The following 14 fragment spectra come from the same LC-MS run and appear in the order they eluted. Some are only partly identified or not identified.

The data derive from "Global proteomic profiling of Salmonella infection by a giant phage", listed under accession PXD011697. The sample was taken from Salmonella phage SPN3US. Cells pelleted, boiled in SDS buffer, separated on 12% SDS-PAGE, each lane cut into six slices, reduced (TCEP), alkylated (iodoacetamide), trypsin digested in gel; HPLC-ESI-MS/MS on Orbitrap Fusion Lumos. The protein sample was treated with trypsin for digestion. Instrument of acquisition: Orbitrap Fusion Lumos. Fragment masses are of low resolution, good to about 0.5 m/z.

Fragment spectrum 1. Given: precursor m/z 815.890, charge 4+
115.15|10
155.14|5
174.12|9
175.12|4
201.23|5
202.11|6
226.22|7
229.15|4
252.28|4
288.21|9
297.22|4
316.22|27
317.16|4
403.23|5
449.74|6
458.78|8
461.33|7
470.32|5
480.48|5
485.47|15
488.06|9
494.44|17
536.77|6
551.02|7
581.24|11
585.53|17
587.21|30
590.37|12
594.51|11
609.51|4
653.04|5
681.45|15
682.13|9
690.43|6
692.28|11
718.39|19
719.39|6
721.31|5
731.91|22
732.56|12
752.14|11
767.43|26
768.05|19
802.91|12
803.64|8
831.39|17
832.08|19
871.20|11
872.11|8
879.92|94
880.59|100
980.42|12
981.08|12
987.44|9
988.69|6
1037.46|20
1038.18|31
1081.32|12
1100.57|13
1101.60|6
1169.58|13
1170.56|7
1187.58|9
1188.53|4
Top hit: VETHNHPTAISPW[Dioxidation]PGAATGSGGEIRDEGATGR 0.90
PTMs: dioxidation on W13
Fragment ions:
y5+	461.33
y6+	590.37
y9++	488.06
y12++	609.51
y14++	681.45
y15++	731.91
y16++	767.43
y17++	802.91
y18++	831.39
y19++	879.92
y19+++	587.21
y21++	1037.46
y21+++	692.28
y22++	1081.32
y22+++	721.31
b2+	229.15
b2++	115.15
b5+	581.24
b6+	718.39
b8++	458.78
b9+	987.44
b9++	494.44
b10+	1100.57
b10++	551.02
b11+	1187.58
b11++	594.51
b13++	752.14
y3-NH3+	316.22
y19-H2O++	871.20
b11-H2O+	1169.58
a2+	201.23
a6+	690.43
b6+ 13C	719.39
b10+ 13C	1101.60
b11+ 13C	1188.53

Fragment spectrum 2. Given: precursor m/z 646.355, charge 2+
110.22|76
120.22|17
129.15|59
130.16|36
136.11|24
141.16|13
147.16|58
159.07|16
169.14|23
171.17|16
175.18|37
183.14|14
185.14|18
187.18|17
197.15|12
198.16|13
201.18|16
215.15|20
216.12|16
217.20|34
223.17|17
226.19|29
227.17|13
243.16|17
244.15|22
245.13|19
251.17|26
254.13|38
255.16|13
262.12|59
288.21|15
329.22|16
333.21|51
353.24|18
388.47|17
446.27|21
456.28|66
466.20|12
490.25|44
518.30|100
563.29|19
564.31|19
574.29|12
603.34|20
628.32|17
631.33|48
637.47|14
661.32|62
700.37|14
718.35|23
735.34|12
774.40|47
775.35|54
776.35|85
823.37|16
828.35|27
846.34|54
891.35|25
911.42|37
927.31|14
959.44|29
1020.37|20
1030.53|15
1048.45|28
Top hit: [Glu->pyro-Glu]-EGLVHISQIADK 0.70
Fragment ions:
y1+	147.16
y2+	262.12
y3+	333.21
y4+	446.27
y5+	574.29
y6+	661.32
y7+	774.40
y8+	911.42
y8++	456.28
b2+	169.14
b5+	518.30
b6+	631.33
b7+	718.35
b8+	846.34
b9+	959.44
b10+	1030.53
y1-H2O+	129.15
y2-H2O+	244.15
b7-H2O+	700.37
b8-H2O+	828.35
a2+	141.16
a3+	254.13
a4+	353.24
a5+	490.25
precursor-H2O++	637.47
imm. H	110.22

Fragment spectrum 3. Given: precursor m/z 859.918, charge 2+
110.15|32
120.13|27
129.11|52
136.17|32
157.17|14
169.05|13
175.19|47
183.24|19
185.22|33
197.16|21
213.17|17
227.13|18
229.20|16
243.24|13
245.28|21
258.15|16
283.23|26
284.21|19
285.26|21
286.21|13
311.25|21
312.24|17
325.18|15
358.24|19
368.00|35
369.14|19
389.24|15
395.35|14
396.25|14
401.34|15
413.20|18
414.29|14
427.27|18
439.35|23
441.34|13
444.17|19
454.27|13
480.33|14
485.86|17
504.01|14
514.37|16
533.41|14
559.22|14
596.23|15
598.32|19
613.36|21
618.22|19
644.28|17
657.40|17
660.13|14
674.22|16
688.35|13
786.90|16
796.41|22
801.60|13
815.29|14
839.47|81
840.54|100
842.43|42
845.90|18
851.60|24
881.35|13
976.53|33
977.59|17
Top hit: FYGVQ[Deamidated]FHPEVTHTR 0.90
PTMs: deamidation on Q5
Fragment ions:
y1+	175.19
y3+	413.20
y4+	514.37
y5+	613.36
y7+	839.47
y8+	976.53
b2+	311.25
b3+	368.00
b5+	596.23
y1-H2O+	157.17
y2-H2O+	258.15
y3-NH3+	396.25
a2+	283.23
a4+	439.35
imm. H	110.15
imm. Y	136.17
y8+ 13C	977.59

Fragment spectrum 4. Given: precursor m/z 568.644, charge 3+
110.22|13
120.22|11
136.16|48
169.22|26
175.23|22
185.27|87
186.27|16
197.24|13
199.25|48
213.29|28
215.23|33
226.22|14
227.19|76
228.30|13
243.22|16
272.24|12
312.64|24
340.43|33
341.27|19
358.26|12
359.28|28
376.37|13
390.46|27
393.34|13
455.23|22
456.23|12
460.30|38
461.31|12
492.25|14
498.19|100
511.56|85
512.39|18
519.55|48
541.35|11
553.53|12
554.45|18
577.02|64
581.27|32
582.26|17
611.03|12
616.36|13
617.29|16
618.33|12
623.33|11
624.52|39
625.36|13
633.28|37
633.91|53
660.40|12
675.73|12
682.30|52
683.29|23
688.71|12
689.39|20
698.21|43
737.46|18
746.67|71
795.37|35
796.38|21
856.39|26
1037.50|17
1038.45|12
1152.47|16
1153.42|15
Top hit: VLPELNGK[Carboxymethyl]LTGMAFR 0.75
Fragment ions:
y1+	175.23
y3+	393.34
y3++	197.24
y5+	581.27
y6+	682.30
y7+	795.37
y9++	519.55
y10+	1152.47
y10++	577.02
y11++	633.28
y12++	698.21
y13++	746.67
y13+++	498.19
b2+	213.29
b8++	455.23
b10-H2O++	553.53
a2+	185.27
imm. F	120.22
y6+ 13C	683.29
y7+ 13C	796.38
y10+ 13C	1153.42

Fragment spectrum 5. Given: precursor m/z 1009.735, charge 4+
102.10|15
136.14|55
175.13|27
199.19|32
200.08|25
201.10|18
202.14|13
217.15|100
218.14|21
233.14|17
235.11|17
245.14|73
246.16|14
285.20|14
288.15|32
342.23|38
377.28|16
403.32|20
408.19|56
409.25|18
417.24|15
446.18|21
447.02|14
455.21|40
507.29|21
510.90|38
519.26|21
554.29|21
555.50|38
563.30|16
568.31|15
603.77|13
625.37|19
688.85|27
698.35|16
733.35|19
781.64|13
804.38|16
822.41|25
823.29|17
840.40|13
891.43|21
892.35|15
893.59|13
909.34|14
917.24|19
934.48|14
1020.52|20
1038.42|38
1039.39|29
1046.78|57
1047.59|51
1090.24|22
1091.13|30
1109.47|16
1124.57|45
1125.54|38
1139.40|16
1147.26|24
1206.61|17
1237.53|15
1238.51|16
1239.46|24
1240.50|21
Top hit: YPTAGSSSASEAQPFYVNSPYGITLAHN[Deamidated]GNLTNAHELR 0.65; or YPTAGSSSASEAQPFYVNSPYGITLAHNGN[Deamidated]LTNAHELR 0.20
The site of the modification is ambiguous.
Fragment ions for the first candidate:
y1+	175.13
y2+	288.15
y3+	417.24
y4+	554.29
y5+	625.37
y7+	840.40
y10+	1124.57
y11+	1239.46
y12++	688.85
y19++	1046.78
y19+++	698.35
y20++	1090.24
y21++	1147.26
b4++	217.15
b10+	909.34
b10++	455.21
b11+	1038.42
b12+	1109.47
b13+	1237.53
b24++	1238.51
b8-H2O+	733.35
b9-H2O+	804.38
b10-H2O+	891.43
a2+	233.14
b9+ or y7-H2O+	822.41
imm. Y	136.14
b10-H2O+ 13C	892.35
b11+ 13C	1039.39
y10+ 13C	1125.54
y11+ 13C	1240.50

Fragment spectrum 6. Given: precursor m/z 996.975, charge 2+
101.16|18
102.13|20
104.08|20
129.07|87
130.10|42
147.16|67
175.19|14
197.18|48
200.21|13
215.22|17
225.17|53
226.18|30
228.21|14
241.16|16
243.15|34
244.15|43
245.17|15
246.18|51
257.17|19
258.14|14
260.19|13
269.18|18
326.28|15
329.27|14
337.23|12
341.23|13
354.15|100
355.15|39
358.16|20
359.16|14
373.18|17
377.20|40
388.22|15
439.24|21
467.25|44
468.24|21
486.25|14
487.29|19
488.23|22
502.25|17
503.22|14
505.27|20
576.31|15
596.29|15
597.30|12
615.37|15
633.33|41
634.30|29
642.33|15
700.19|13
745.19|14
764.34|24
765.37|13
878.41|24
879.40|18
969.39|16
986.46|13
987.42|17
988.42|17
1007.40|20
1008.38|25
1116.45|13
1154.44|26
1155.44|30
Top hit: EIELED[Dehydrated]KFENMGAQMVK 0.65; or EIE[Dehydrated]LEDKFENMGAQMVK 0.10; or EIELE[Dehydrated]DKFENMGAQMVK 0.10
The site of the modification is ambiguous.
Fragment ions for the first candidate:
y1+	147.16
y2+	246.18
y3+	377.20
y4+	505.27
y5+	576.31
y6+	633.33
y7+	764.34
y8+	878.41
y9+	1007.40
y10+	1154.44
b2+	243.15
b8+	986.46
y1-H2O+	129.07
y2-H2O+	228.21
y4-H2O+	487.29
y4-NH3+	488.23
y6-H2O+	615.37
b2-H2O+	225.17
b3-H2O+	354.15
b4-H2O+	467.25
b5-H2O+	596.29
b8-NH3+	969.39
a1+	102.13
a2+	215.22
imm. M	104.08
y7+ 13C	765.37

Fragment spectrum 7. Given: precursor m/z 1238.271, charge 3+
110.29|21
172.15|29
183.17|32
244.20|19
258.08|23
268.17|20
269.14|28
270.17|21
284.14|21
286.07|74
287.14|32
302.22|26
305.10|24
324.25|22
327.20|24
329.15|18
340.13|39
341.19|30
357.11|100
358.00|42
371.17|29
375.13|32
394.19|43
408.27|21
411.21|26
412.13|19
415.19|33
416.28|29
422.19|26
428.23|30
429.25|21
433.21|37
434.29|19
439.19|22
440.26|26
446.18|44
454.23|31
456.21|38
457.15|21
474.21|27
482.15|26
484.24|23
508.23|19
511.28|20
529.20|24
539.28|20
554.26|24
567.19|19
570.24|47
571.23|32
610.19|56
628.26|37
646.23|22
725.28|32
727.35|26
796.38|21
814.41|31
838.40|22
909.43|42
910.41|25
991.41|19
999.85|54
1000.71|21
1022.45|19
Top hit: NGNAVDYQTGPIIWGEPGTN[Deamidated]GQHAFYQLIHQGTK 0.70; or NGNAVDYQTGPIIWGEPGTNGQHAFYQLIHQGTK isolated at M+1 0.20
The 1 Da shift has two readings: isotope or deamidation.
Fragment ions for the first candidate:
y3+	305.10
y4+	433.21
y5+	570.24
y7+	796.38
y14++	814.41
y18++	999.85
b2+	172.15
b3+	286.07
b4+	357.11
b5+	456.21
b3-H2O+	268.17
b4-NH3+	340.13
b5-NH3+	439.19
a3+	258.08
a4+	329.15
a5+	428.23

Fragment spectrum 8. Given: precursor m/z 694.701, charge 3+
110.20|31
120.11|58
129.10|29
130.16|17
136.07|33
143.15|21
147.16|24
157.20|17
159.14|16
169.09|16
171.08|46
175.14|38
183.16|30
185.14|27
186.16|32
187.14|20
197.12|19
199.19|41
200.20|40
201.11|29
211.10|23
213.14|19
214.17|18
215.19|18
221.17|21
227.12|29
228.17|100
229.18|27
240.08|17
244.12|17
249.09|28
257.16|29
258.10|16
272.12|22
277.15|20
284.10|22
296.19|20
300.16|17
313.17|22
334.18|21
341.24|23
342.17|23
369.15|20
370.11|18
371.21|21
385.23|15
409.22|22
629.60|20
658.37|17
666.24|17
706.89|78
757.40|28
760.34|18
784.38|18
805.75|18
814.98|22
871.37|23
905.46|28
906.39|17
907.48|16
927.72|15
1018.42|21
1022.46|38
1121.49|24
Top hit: INIIDTPGHVDFTIEVE[Methyl]R 0.55; or INIIDTPGHVDFTIE[Methyl]VER 0.35
The site of the modification is ambiguous.
Fragment ions for the first candidate:
y1+	175.14
y6+	760.34
y7+	907.48
y8+	1022.46
y9+	1121.49
y11++	658.37
y12++	706.89
y13++	757.40
y14++	814.98
y15++	871.37
b2+	228.17
b3+	341.24
b3++	171.08
y2-H2O+	300.16
b2-NH3+	211.10
a3+	313.17
imm. H	110.20
imm. F	120.11

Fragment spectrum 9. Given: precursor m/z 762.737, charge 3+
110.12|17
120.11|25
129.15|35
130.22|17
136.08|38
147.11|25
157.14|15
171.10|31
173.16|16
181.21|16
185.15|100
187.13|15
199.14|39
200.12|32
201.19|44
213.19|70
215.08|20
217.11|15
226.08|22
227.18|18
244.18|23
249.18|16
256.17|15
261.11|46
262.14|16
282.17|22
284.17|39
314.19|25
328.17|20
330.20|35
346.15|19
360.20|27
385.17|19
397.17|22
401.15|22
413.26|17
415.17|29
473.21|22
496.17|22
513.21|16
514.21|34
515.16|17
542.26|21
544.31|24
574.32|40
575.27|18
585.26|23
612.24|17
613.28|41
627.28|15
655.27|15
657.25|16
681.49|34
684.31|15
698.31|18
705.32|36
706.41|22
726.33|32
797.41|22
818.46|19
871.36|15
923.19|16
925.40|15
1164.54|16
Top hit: VLAEQ[Deamidated]ALAQPTTDELMTLVNK 0.98
PTMs: deamidation on Q5
Fragment ions:
y1+	147.11
y2+	261.11
y3+	360.20
y4+	473.21
y5+	574.32
y6+	705.32
y7+	818.46
y12++	681.49
b2+	213.19
b3+	284.17
b4+	413.26
b5+	542.26
b6+	613.28
b7+	726.33
b8+	797.41
b9+	925.40
y1-H2O+	129.15
a2+	185.15
a3+	256.17
a4+	385.17
a5+	514.21
a6+	585.26
y5+ 13C	575.27
y6+ 13C	706.41

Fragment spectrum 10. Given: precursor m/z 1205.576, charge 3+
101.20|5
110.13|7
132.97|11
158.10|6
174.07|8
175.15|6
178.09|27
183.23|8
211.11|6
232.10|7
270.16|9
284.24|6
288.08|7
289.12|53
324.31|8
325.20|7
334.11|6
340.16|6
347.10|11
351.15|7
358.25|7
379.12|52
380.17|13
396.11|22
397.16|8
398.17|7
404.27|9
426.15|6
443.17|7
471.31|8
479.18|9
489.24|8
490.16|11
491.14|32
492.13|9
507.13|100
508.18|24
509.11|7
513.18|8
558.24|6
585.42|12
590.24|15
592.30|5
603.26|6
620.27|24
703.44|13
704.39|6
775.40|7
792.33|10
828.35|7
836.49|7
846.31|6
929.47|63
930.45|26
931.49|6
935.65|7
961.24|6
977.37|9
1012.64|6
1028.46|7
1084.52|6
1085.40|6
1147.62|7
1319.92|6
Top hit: C[Carbamidomethyl]W[Dioxidation]QLGDANPILFIHDVGAGGLSNAM[Oxidation]PELVSDGGR 0.40
Fragment ions:
y2+	232.10
y3+	289.12
y4+	404.27
y5+	491.14
y6+	590.24
y7+	703.44
y9+	929.47
y11+	1147.62
y22++	1084.52
y26++	1319.92
b2+	379.12
b3+	507.13
b4+	620.27
b6+	792.33
b8+	977.37
y1-NH3+	158.10
b3-NH3+	490.16
b4-NH3+	603.26
b7-NH3+	846.31
a1+	132.97
a2+	351.15
a3+	479.18
a4+	592.30
imm. H	110.13
b2+ 13C	380.17
y5+ 13C	492.13
b3+ 13C	508.18
y7+ 13C	704.39
y9+ 13C	930.45

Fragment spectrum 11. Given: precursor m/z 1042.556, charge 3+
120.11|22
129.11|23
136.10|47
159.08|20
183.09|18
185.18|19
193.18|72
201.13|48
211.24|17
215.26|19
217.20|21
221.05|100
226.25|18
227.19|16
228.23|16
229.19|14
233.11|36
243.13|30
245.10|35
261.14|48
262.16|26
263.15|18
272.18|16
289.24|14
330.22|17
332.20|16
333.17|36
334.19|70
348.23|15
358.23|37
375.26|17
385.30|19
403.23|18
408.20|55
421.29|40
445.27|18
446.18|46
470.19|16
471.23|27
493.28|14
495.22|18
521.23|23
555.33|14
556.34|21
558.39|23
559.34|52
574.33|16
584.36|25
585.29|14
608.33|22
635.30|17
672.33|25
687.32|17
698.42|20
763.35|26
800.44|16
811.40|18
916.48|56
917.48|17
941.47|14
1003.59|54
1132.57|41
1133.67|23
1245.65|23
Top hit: GYLSPYFINKPE[Methyl]TGAVELESPFILLADK 0.20; or GYLSPYFINKPETGAVE[Methyl]LESPFILLADK 0.15
The site of the modification is ambiguous.
Fragment ions for the first candidate:
y2+	262.16
y3+	333.17
y4+	446.18
y5+	559.34
y6+	672.33
y8+	916.48
y9+	1003.59
y10+	1132.57
y11+	1245.65
b2+	221.05
b3+	334.19
b4+	421.29
b4++	211.24
b8+	941.47
y1-H2O+	129.11
y2-NH3+	245.10
b4-H2O+	403.23
a2+	193.18
imm. F	120.11
imm. Y	136.10
y8+ 13C	917.48
y10+ 13C	1133.67

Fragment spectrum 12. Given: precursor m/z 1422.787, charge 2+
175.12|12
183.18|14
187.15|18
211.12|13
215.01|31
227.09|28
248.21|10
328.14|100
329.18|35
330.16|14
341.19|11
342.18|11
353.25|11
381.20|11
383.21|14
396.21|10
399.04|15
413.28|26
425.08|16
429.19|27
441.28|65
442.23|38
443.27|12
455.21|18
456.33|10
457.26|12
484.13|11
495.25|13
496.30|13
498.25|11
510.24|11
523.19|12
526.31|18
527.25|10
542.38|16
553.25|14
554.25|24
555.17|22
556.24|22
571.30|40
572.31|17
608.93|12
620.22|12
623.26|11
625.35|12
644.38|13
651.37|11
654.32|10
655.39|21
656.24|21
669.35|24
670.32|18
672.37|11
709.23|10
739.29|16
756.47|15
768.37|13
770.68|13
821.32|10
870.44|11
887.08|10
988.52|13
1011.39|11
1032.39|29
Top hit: DVLLLDVTPLSLGIETMGGVM[Oxidation]TPLITK isolated at M+2 0.75; or DVLLLDVTPLSLGIETM[Oxidation]GGVMTPLITK isolated at M+2 0.10
The site of the modification is ambiguous.
Fragment ions for the first candidate:
y2+	248.21
y5+	571.30
y6+	672.37
y10+	1032.39
b2+	215.01
b3+	328.14
b4+	441.28
b5+	554.25
b6+	669.35
b7+	768.37
y4-NH3+	457.26
y6-H2O+	654.32
b6-H2O+	651.37
a4+	413.28
a5+	526.31
y5+ 13C	572.31

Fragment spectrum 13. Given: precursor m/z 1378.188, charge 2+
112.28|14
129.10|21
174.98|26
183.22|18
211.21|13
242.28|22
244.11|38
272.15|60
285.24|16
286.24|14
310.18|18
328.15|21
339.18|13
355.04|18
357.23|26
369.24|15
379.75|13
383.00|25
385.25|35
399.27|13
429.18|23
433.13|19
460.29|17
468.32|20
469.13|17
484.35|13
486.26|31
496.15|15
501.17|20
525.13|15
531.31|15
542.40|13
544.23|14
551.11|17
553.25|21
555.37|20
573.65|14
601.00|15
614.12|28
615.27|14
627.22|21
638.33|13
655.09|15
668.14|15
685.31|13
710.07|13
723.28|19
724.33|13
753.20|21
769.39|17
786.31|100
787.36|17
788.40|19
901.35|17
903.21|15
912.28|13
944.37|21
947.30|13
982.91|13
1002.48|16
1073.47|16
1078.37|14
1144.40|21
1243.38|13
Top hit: [Delta:H(2)C(2)]-NMITGAAQMDGAILVVAATDGPMPQTR 0.90
PTMs: an acetaldehyde adduct on the N-terminus
Fragment ions:
y1+	174.98
y4+	501.17
y7+	786.31
y8+	901.35
y9+	1002.48
y10+	1073.47
y11+	1144.40
y12+	1243.38
b2+	272.15
b3+	385.25
b4+	486.26
b6+	614.12
b7+	685.31
b9+	944.37
y7-NH3+	769.39
b5-H2O+	525.13
b7-NH3+	668.14
a2+	244.11
a3+	357.23
b6+ 13C	615.27
y7+ 13C	787.36

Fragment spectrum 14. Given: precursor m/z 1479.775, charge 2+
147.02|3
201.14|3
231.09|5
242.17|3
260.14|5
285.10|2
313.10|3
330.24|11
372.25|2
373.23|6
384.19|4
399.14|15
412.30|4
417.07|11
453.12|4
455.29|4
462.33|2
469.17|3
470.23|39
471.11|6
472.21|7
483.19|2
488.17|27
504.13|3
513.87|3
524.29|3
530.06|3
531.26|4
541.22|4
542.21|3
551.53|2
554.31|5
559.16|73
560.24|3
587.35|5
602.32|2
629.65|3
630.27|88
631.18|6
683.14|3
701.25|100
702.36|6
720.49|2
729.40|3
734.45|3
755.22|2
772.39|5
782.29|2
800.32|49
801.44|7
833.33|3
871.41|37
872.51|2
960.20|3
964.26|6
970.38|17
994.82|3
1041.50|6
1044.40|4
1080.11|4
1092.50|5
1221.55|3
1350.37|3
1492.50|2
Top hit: [Delta:H(2)C(2)]-FGVSAAAAVAVAAGPAEAAEEKTEFDVILK 0.90
PTMs: an acetaldehyde adduct on the N-terminus
Fragment ions:
y1+	147.02
y2+	260.14
y3+	373.23
y4+	472.21
y5+	587.35
y6+	734.45
y9+	1092.50
y10+	1221.55
y21++	1080.11
b2+	231.09
b3+	330.24
b4+	417.07
b5+	488.17
b6+	559.16
b7+	630.27
b8+	701.25
b9+	800.32
b10+	871.41
b11+	970.38
b12+	1041.50
y2-H2O+	242.17
y4-NH3+	455.29
b3-NH3+	313.10
b4-H2O+	399.14
b5-H2O+	470.23
b6-H2O+	541.22
b9-H2O+	782.29
a6+	531.26
a7+	602.32
a9+	772.39
b6+ 13C	560.24
b7+ 13C	631.18
b8+ 13C	702.36
b9+ 13C	801.44
b10+ 13C	872.51